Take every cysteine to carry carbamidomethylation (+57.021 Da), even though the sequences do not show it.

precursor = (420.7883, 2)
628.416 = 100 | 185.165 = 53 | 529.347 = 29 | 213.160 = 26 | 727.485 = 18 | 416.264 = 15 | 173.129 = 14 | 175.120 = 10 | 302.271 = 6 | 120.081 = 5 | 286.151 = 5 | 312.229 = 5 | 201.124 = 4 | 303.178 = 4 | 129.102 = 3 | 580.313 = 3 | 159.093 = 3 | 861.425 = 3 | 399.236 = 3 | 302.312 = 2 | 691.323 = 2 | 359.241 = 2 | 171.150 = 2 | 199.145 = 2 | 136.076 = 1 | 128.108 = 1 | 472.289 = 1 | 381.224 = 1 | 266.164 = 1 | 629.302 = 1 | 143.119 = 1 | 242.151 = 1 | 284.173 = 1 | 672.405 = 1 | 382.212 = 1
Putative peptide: IVVLLQR (very high, 99%)
Elemental formula: C39H73N11O9
Precursor mass error: +3.3 ppm
Explained intensity: 82%
From protein: Proteasome activator complex subunit 1 (PSME1, Q06323)
Organism: Homo sapiens
Annotated peaks:
m/z 175.120: y1
m/z 303.178: y2
m/z 416.264: y3
m/z 529.347: y4
m/z 628.416: y5
m/z 727.485: y6
m/z 213.160: b2
m/z 312.229: b3
m/z 286.151: y2-NH3
m/z 399.236: y3-NH3
m/z 185.165: a2
m/z 171.150: int(VV-CO)
m/z 199.145: int(VV)
m/z 242.151: int(LQ)

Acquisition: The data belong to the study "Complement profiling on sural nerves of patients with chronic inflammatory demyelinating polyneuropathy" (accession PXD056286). Taxon: Homo sapiens. Sample conditions: material: sural nerve. The enzyme used for digestion was trypsin. Fragmentation was carried out by HCD, with Q Exactive HF as the instrument.